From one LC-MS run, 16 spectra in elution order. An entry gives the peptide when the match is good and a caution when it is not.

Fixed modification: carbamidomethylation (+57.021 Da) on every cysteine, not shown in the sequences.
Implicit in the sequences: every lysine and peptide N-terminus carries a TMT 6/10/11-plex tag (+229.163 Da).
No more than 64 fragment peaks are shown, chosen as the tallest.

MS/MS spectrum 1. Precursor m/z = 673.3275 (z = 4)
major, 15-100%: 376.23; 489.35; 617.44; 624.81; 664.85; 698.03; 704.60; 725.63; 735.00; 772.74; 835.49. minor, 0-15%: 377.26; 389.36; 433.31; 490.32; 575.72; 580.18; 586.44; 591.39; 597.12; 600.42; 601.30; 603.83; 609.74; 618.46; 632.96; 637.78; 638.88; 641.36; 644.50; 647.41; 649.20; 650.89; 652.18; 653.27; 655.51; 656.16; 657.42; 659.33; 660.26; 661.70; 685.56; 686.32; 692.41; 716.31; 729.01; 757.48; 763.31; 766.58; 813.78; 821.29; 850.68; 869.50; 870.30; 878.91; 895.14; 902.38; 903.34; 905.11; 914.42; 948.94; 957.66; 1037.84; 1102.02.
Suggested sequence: QNEN(+0.98)GEYTDHLHSASCQIK
Match confidence: good, 95%
Mods: deamidation on N4; Mass error: +0.0 ppm; Explained intensity: 50%; Source protein: Upstream-binding protein 1 (UBP1, Q9NZI7); Order not shown by the fragments: Q1-E3, G5-E6, H10-L11, H12-S15
Matched peaks:
y1 376.23
y1 isotope 377.26
y4^2 389.36
y2 489.35
y2 isotope 490.32
y3-NH3 600.42
b3 601.30
y3 617.44
y3 isotope 618.46
b15^3 638.88
b9^2 641.36
b4 716.31
b17^3 735.00
y11^2 763.31
b11^2 766.58
b18^3 or y18-H2O^3 772.74
y12^2 813.78
b13-H2O^2 869.50
y13^2 895.14
b6 902.38
b6 isotope 903.34
b14-H2O^2 905.11
b15^2 957.66
b16^2 1037.84

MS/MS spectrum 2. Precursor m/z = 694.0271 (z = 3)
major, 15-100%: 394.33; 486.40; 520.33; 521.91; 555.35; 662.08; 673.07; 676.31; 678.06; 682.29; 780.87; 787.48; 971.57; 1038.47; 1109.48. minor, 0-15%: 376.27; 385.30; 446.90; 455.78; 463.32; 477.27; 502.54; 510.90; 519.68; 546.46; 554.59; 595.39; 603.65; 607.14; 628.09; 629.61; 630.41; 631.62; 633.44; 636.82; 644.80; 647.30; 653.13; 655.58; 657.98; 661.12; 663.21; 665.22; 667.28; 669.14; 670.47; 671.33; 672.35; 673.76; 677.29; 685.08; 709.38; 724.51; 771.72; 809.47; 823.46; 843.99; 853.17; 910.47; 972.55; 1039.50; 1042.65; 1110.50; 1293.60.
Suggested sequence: N(+0.98)SYNNSQAPSPGLGSK
Match confidence: fair, 65%
Other possibilities: NSYN(+0.98)NSQAPSPGLGSK - speculative, 25%
Localization is not certain.
Source protein: AF4/FMR2 family member 4 (AFF4, Q9UHB7)
Matched peaks (best match):
y1 376.27
y6^2 394.33
b6^2 455.78
y2 463.32
y8-H2O^2 477.27
y8^2 486.40
y3 520.33
y9^2 521.91
b8-H2O^2 546.46
b8^2 555.35
b3 595.39
y4 633.44
b10^2 647.30
y5-H2O 672.35
b4 709.38
b12^2 724.51
b13^2 780.87
y6 787.48
b14^2 809.47
b5 823.46
b15-H2O^2 843.99
b6 910.47
y8 971.57
y8 isotope 972.55
b7 1038.47
b7 isotope 1039.50
y9 1042.65
b8 1109.48
b8 isotope 1110.50
b10 1293.60

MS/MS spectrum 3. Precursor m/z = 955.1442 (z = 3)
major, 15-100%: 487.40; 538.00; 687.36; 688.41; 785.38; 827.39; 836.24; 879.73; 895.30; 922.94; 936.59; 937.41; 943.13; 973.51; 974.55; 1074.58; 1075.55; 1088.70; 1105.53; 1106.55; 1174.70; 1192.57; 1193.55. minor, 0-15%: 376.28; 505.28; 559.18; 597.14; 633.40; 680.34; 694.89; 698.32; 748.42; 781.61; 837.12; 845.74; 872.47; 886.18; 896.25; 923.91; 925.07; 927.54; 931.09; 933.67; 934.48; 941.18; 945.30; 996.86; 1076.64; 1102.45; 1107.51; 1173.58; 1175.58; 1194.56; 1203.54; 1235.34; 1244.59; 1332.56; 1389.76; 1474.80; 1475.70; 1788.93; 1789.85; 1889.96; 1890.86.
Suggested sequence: Q(+0.98)GGSQPSSFSPGQSQVTPQDQEK
Match confidence: speculative, 35%
Other possibilities: QGGSQ(+0.98)PSSFSPGQSQVTPQDQEK - speculative, 30%; QGGSQPSSFSPGQ(+0.98)SQVTPQDQEK - speculative, 15%; QGGSQPSSFSPGQSQ(+0.98)VTPQDQEK - speculative, 10%
Localization is not certain.
Source protein: Cleavage stimulation factor subunit 2 tau variant (CSTF2T, Q9H0L4)
Matched peaks (best match):
y1 376.28
y6^2 487.40
y2 505.28
y7^2 538.00
y3 633.40
y10^2 694.89
y4 748.42
b6 785.38
y13-NH3^2 or y13-H2O^2 827.39
y13^2 836.24
b7 872.47
y14^2 879.73
b16^2 895.30
b17-H2O^2 or b17-NH3^2 937.41
y6 973.51
y7 1074.58
y7 isotope 1075.55
y18^2 1088.70
y8 1173.58
b10 1193.55
b10 isotope 1194.56
b13 1475.70
b16 1789.85
b17 1890.86

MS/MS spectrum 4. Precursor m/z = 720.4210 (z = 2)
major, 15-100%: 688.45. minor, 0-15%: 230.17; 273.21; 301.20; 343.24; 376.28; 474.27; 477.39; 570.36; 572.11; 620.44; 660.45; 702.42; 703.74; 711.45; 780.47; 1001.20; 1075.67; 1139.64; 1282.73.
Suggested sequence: APYVGM(+15.99)VTK
Match confidence: good, 85%
Other possibilities: none of these - speculative, 15%
Mods: oxidation on M6; Mass error: +1.0 ppm; Explained intensity: 16%; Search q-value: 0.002; Source protein: CCR4-NOT transcription complex subunit 2 (CNOT2, Q9NZN8); Order not shown by the fragments: P2-V4, G5-V7
Matched peaks:
a1 273.21
b1 301.20
y1 376.28
y2 477.39
y8^2 570.36
b4 660.45
y5 780.47
y8 1139.64

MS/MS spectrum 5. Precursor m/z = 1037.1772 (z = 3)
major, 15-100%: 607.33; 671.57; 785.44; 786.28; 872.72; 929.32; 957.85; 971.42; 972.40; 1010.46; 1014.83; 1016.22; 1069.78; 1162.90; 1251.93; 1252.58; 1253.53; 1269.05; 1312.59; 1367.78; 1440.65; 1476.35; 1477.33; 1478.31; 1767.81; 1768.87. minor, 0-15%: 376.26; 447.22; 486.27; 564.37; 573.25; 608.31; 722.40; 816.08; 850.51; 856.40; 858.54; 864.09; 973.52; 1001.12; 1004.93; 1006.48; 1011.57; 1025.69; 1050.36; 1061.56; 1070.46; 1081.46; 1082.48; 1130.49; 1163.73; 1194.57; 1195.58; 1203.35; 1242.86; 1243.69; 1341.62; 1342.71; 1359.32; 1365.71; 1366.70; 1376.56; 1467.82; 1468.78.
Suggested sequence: QQSPDADRVDSTTLLGNACQDCAK picked at isotope +1
Match confidence: fair, 65%
Other possibilities: QQSPDADRVDSTTLLGN(+0.98)ACQDCAK - speculative, 35%
The 1 Da shift has two readings: isotope or deamidation.
Source protein: Protein FAM118A (FAM118A, Q9NWS6)
Matched peaks (best match):
y1 376.26
y2 447.22
b2 486.27
b8^2 564.37
b3 573.25
y3 607.33
y3 isotope 608.31
b10^2 671.57
y4 722.40
b5 785.44
b5 isotope 786.28
b13^2 816.08
y5 850.51
b6 856.40
b14^2 872.72
b15^2 929.32
b16^2 957.85
b7 971.42
b7 isotope 972.40
y6 1010.46
y6 isotope 1011.57
b17^2 1014.83
b18^2 1050.36
y17^2 1069.78
y7 1081.46
y7 isotope 1082.48
b19^2 1130.49
y19^2 1162.90
b20^2 1194.57
y8 1195.58
b21^2 1251.93
y9 1252.58
y9 isotope 1253.53
y21^2 1269.05
y22^2 1312.59
b10 1341.62
b10 isotope 1342.71
y10 1365.71
y23^2 1376.56
y14 1767.81

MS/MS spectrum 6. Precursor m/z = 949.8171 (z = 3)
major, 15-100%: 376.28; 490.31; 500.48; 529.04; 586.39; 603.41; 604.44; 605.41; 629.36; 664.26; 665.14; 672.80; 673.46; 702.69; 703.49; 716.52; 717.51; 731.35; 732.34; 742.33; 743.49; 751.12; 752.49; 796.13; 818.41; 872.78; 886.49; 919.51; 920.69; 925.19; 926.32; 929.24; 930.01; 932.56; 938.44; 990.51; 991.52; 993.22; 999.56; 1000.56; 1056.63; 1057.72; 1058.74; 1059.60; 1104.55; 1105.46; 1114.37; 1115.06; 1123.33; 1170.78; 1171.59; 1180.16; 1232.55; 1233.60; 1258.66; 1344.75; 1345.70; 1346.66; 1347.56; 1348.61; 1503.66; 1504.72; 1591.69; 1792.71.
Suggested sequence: EDGTVSTANQN(+0.98)GVSSNGPGEILNK
Match confidence: fair, 75%
Other possibilities: EDGTVSTAN(+0.98)QNGVSSNGPGEILNK - speculative, 10%; EDGTVSTANQ(+0.98)NGVSSNGPGEILNK - speculative, 5%
Localization is not certain.
Source protein: Mesoderm induction early response protein 1 (MIER1, Q8N108)
Matched peaks (best match):
y1 376.28
y2 490.31
y7^2 500.48
y8^2 529.04
y3-NH3 586.39
y3 603.41
y3 isotope 604.44
y10^2 629.36
y11^2 672.80
b12^2 702.69
y4 716.52
y4 isotope 717.51
b5 731.35
b5 isotope 732.34
b13-H2O^2 743.49
y13^2 751.12
b13^2 752.49
b14^2 796.13
b6 818.41
y15^2 872.78
b7 919.51
b7 isotope 920.69
b17^2 925.19
b8 990.51
b8 isotope 991.52
y7 999.56
y7 isotope 1000.56
y8 1056.63
b20-H2O^2 1057.72
b9 1104.55
b21^2 1123.33
y9 or b22-H2O^2 1170.78
b10 1232.55
b10 isotope 1233.60
y11 1344.75
y11 isotope 1345.70
b13 1503.66
b13 isotope 1504.72

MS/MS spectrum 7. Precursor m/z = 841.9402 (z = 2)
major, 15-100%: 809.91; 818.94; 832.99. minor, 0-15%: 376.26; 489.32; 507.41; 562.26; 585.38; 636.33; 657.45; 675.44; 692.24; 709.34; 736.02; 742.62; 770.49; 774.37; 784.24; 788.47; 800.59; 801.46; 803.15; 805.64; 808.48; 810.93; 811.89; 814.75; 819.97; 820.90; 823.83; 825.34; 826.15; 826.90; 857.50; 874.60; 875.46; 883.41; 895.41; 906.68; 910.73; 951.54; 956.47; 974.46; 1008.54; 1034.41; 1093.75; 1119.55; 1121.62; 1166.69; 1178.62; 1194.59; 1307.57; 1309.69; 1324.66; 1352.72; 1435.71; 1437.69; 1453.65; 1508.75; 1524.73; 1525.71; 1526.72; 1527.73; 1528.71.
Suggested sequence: TGTGT(+27.99)LSVFGMQAR
Match confidence: fair, 80%
Other possibilities: T(+27.99)GTGTLSVFGMQAR - speculative, 5%; none of these - speculative, 15%
Localization is not certain.
Source protein: Thymidylate synthase (TYMS, P04818)
Matched peaks (best match):
b3 489.32
y5 562.26
b5 675.44
y6-NH3 692.24
y6 709.34
b6 788.47
y7 808.48
prec-H2O^2 832.99
b7-H2O 857.50
b7 875.46
y8 895.41
b8-H2O 956.47
b8 974.46
y9 1008.54
y10-H2O 1119.55
b9 1121.62
b10 1178.62
y11 1194.59
b11 1309.69
y13 1352.72
b12 1437.69
b13 1508.75

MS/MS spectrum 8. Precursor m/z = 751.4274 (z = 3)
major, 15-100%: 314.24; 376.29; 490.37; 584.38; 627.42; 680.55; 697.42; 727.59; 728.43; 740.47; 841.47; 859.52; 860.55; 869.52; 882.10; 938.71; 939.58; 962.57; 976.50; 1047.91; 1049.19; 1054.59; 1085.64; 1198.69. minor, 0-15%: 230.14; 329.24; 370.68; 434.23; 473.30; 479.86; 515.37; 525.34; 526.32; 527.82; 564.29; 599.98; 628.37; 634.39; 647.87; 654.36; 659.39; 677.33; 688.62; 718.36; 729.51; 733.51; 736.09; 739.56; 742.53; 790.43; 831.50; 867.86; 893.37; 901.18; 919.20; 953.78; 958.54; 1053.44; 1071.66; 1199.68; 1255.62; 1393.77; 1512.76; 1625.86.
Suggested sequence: VSVGSSLPELGQELHNK
Match confidence: firm, 99%
Mods: only the fixed ones; Mass error: +1.1 ppm; Explained intensity: 63%; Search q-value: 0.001; Source protein: Serine/threonine-protein kinase LMTK2 (LMTK2, Q8IWU2); Order not shown by the fragments: G4-S5, S6-L7, P8-E9
Matched peaks:
y3^2 314.24
b1 329.24
y1 376.29
y2-NH3 473.30
y2 490.37
b3 515.37
y7^2 527.82
y8^2 584.38
b10^2 599.98
y3 627.42
b5 659.39
y10-H2O^2 688.62
y10^2 697.42
b6-H2O 728.43
b6-H2O isotope 729.51
y4 740.47
a7 831.50
b7 859.52
b7 isotope 860.55
y5 869.52
b15^2 882.10
y15^2 919.20
y16^2 962.57
y7 1054.59
b9 1085.64
b10 1198.69
b10 isotope 1199.68
b11 1255.62
y10 1393.77
b13 1512.76
b14 1625.86

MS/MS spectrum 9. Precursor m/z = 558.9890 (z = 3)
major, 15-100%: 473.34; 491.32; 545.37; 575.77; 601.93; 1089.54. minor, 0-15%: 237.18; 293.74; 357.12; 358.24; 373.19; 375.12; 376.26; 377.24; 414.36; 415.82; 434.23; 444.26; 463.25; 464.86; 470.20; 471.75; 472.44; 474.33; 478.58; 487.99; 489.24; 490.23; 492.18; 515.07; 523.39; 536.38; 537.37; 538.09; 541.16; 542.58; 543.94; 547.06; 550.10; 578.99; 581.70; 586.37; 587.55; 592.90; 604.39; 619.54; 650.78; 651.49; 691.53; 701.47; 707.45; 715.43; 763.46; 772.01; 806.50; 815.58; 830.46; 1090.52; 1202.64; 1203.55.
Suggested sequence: IQMIN(+0.98)GSDLPK
Match confidence: firm, 99%
Mods: deamidation on N5; Mass error: +1.4 ppm; Explained intensity: 72%; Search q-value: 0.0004; Source protein: Protein LTV1 homolog (LTV1, Q96GA3); Order not shown by the fragments: I1-I4
Matched peaks:
y2^2 237.18
y3^2 293.74
y1 376.26
y1 isotope 377.24
b6^2 444.26
y7-H2O^2 471.75
y2 473.34
y2 isotope 474.33
b7^2 487.99
b8-H2O^2 536.38
b8^2 545.37
y3 586.37
y3 isotope 587.55
b9-H2O^2 592.90
b9^2 601.93
y4 701.47
b4 715.43
b5 830.46
b8 1089.54
b8 isotope 1090.52
b9 1202.64
b9 isotope 1203.55

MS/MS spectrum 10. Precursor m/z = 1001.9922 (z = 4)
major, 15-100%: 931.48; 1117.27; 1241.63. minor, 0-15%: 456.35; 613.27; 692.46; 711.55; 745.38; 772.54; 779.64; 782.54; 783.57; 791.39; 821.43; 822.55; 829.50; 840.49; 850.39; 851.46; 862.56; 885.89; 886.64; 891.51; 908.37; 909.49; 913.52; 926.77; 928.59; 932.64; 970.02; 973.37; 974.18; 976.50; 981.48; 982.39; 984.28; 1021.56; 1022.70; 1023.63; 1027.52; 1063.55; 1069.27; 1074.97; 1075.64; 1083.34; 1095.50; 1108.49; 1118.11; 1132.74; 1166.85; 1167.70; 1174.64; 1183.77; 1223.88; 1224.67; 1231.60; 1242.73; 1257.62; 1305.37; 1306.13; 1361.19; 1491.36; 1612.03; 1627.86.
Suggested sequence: LIPTGAPGSNEQYNVGMVGTHGLETSHADSFSGSISR picked at isotope +2
Match confidence: fair, 70%
Other possibilities: LIPTGAPGSNEQYN(+0.98)VGMVGTHGLETSHADSFSGSISR picked at isotope +1 - speculative, 10%; LIPTGAPGSN(+0.98)EQYNVGMVGTHGLETSHADSFSGSISR picked at isotope +1 - speculative, 5%; none of these - speculative, 15%
The 1 Da shift has two readings: isotope or deamidation.
Source protein: TRAF2 and NCK-interacting protein kinase (TNIK, Q9UKE5)
Matched peaks (best match):
b2 456.35
b6 782.54
b6 isotope 783.57
y19^2 973.37
b9 1023.63
y31^3 1074.97
y22^2 or y33^3 1117.27
y23^2 1166.85
y24^2 1223.88
y25^2 1305.37

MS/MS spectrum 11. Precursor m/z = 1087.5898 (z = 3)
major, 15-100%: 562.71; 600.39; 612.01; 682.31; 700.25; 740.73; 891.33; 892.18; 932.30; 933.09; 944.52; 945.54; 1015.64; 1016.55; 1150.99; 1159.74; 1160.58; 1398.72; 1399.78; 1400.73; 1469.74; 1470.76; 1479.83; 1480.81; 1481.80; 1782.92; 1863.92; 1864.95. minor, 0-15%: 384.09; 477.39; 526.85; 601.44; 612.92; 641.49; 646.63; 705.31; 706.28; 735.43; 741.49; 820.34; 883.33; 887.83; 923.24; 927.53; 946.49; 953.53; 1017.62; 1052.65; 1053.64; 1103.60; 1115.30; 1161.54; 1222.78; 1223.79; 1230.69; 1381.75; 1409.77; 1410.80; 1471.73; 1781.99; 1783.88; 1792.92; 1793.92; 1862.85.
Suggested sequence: LASVPAGGAVAVS(+27.99)AAPGSAAPAAGSAPAAAEEK
Match confidence: tentative, 40%
Other possibilities: none of these - tentative, 60%
Matched peaks:
b9^2 477.39
b10^2 526.85
b4 600.39
b4 isotope 601.44
b12^2 612.01
y13^2 700.25
y4 705.31
y14^2 735.43
y18^2 891.33
b20-H2O^2 923.24
b20^2 932.30
y7 944.52
y7 isotope 945.54
b9 953.53
y8 1015.64
b22^2 1016.55
b10 1052.65
b10 isotope 1053.64
b12 1222.78
y11 1230.69
y13-NH3 1381.75
y13 1398.72
y13 isotope 1399.78
y14 1469.74
y14 isotope 1470.76
b15 1479.83
y18 1781.99

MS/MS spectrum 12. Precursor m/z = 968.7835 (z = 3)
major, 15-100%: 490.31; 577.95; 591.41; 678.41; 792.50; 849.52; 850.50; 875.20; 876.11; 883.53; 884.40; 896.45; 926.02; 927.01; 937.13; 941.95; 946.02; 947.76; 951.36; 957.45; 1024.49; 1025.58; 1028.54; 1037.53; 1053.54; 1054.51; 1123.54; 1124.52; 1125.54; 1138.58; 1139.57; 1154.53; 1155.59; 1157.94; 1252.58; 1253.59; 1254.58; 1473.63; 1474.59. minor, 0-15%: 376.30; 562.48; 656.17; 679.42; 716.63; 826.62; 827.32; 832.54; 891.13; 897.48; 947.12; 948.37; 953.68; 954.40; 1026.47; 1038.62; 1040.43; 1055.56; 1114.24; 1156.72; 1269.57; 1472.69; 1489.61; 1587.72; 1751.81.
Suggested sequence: FMCEVQVEGYN(+0.98)YTGM(+15.99)GNSTNK
Match confidence: tentative, 50%
Other possibilities: FMCEVQ(+0.98)VEGYNYTGM(+15.99)GNSTNK - speculative, 25%; FMCEVQVEGYNYTGM(+15.99)GNSTNK picked at isotope +1 - speculative, 10%; none of these - speculative, 15%
Source protein: ATP-dependent RNA helicase A (DHX9, Q08211)
Matched peaks (best match):
y1 376.30
y2 490.31
y9^2 577.95
y3 591.41
y4 678.41
y5 792.50
y13^2 827.32
y6 849.52
b12^2 876.11
b5 896.45
b5 isotope 897.48
b14-H2O^2 946.02
b6 1024.49
b15^2 1028.54
y8 1053.54
y17^2 1054.51
b17^2 1114.24
b7 1123.54
y9 1154.53
b18^2 1157.94
b8 1252.58
b10 1472.69
b11 1587.72

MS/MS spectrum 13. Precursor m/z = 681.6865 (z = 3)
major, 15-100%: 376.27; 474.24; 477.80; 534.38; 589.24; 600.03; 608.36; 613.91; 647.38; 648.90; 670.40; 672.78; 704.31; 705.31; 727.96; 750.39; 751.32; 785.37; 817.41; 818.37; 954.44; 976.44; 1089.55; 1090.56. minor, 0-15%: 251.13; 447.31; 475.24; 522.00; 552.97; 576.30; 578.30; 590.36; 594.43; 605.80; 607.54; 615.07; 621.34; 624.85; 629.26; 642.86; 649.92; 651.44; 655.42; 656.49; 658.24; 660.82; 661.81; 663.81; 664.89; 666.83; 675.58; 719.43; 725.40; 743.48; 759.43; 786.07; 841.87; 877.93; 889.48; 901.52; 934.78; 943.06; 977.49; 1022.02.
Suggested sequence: EYVEPELHIN(+0.98)DLWR
Match confidence: firm, 99%
Mods: deamidation on N10; Mass error: +3.2 ppm; Explained intensity: 68%; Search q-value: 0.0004; Source protein: Transcription elongation factor SPT6 (SUPT6H, Q7KZ85); Order not shown by the fragments: E1-V3, P5-E6, W13-R14
Matched peaks:
y3 474.24
y3 isotope 475.24
y7^2 477.80
y8^2 534.38
y4 589.24
y4 isotope 590.36
b8^2 613.91
b3 621.34
y10^2 647.38
b9^2 670.40
prec-H2O^3 675.58
y5 704.31
y5 isotope 705.31
b10^2 727.96
b4 750.39
b4 isotope 751.32
b11^2 785.37
y6 817.41
y6 isotope 818.37
b12^2 841.87
y7 954.44
b6 976.44
b6 isotope 977.49
b7 1089.55
b7 isotope 1090.56

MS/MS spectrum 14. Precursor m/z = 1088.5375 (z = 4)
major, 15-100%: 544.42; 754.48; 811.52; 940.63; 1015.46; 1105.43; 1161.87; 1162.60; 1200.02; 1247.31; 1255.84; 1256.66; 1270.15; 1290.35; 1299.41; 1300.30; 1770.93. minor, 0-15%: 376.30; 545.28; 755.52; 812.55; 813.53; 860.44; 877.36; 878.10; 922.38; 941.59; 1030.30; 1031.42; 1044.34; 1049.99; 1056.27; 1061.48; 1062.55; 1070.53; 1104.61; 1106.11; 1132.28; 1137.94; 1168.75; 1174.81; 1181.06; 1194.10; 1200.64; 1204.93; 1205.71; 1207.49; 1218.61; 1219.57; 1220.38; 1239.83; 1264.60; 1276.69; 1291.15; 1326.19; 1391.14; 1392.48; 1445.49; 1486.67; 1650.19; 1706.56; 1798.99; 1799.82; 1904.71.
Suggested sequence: YDVDLSLTTQDTEHDM(+15.99)VISTSPSGGSEADIEGPLPAK picked at isotope +1
Match confidence: good, 85%
Other possibilities: none of these - speculative, 15%
Mods: oxidation on M16; Explained intensity: 52%; Source protein: Protein SON (SON, P18583); Order not shown by the fragments: Y1-S6, T8-V17, S19-T20, P22-S23, G24-E27, D29-I30, P33-L34, P35-A36
Matched peaks:
y1 376.30
y3 544.42
y3 isotope 545.28
y5 754.48
y5 isotope 755.52
y6 811.52
y6 isotope 812.55
y16^2 877.36
b6 922.38
y7 940.63
y7 isotope 941.59
y19^2 1015.46
y20-H2O^2 1062.55
b17^2 1105.43
y30^3 1106.11
b18^2 1161.87
y9 1168.75
y10 1239.83
b20^2 1255.84
b21-H2O^2 1290.35
b21^2 1299.41
b23^2 1391.14
b32^2 1798.99

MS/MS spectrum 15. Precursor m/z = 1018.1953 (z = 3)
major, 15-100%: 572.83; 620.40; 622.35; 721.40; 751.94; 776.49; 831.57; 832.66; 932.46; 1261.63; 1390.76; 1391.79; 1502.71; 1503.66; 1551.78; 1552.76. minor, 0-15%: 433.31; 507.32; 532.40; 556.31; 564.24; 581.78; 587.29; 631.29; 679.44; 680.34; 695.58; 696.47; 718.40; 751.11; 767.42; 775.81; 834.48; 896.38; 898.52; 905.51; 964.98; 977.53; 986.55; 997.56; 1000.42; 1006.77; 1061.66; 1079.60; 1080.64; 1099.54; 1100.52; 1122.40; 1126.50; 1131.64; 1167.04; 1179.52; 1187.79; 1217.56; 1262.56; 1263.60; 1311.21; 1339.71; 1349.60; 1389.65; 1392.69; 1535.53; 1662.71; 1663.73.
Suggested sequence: YGGPPPDSVYSGQQPS(+27.99)VGTEIFVGK
Match confidence: speculative, 35%
Other possibilities: none of these - fair, 65%
Matched peaks:
y2 433.31
b3 507.32
y3 532.40
y4 679.44
y16^2 977.53
b8 1000.42
y8 1079.60
b9 1099.54
b9 isotope 1100.52
b21^2 1187.79
b11 1349.60
y11 1390.76
y11 isotope 1391.79
b14 1662.71
b14 isotope 1663.73

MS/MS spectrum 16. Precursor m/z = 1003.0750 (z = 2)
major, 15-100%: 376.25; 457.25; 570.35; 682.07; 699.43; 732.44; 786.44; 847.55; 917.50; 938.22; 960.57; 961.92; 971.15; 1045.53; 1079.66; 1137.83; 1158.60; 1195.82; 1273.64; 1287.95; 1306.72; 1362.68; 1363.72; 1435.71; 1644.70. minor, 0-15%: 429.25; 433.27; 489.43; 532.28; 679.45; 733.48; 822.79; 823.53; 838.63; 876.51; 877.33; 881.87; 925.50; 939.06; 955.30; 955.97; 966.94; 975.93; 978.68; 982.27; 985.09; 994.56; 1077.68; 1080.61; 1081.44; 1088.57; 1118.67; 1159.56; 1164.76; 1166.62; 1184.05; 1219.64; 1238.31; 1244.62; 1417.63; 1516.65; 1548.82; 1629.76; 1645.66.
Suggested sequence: NLIESMQIN(+0.98)GSVLK
Match confidence: firm, 99%
Mods: deamidation on N9; Mass error: +1.2 ppm; Explained intensity: 55%; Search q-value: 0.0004; Source protein: Trifunctional purine biosynthetic protein adenosine-3 (GART, P22102); Order not shown by the fragments: N1-L2, G10-S11
Matched peaks:
y1 376.25
a2 429.25
b2 457.25
y2 489.43
b3 570.35
b4 699.43
y5 732.44
y5 isotope 733.48
b5 786.44
y6 847.55
b6 917.50
y7 960.57
b7 1045.53
y8 1088.57
b8 1158.60
b8 isotope 1159.56
y9 1219.64
b9 1273.64
y10 1306.72
b11 1417.63
y11 1435.71
b12 1516.65
y12 1548.82
b13 1629.76

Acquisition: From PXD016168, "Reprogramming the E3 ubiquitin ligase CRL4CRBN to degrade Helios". The sample analysed here came from Homo sapiens. The digest was prepared with trypsin. MS2 spectra: CID, acquired on Orbitrap Fusion Lumos. Low-resolution MS/MS; allow 0.5 m/z on fragment masses.